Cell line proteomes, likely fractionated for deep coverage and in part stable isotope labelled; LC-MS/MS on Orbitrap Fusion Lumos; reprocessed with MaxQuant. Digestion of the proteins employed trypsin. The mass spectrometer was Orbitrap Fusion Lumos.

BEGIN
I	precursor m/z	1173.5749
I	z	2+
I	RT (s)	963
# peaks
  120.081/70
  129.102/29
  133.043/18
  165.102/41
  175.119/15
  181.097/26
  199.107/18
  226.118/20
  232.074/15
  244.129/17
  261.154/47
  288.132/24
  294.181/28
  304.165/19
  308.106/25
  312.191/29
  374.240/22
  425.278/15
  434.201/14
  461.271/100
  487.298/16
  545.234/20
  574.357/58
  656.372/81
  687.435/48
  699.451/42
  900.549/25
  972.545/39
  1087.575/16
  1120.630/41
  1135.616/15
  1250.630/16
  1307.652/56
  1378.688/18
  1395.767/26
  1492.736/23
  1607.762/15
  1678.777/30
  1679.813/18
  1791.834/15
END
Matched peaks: immonium F 120.081, a2 129.102, immonium C(cam) 133.043, internal C[Carbamidomethyl]A 232.074, y2-NH3 244.129, y2 261.154, b3 304.165, internal FC[Carbamidomethyl] 308.106, y3 374.240, internal GYNV 434.201, y4 461.271, y5 574.357, y6 687.435, y8 900.549, y10 1120.630, y12 1395.767
Candidate sequences: {"GVFC[Carbamidomethyl]ASEAEFQGYNVLLSLNK": "90%"}
Modified residues: carbamidomethylation on C4 | Chemical formula: C105H160N26O33S | Calculated monoisotopic mass: 2345.1362 Da | Error: -0.4 ppm | Bonds covered: 9 of 20 | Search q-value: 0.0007 | Observed mass: 2345.135 Da | Residues whose order the peaks leave open: G1-F3, C4-E9, F10-Q11, G12-Y13, N14-V15, N20-K21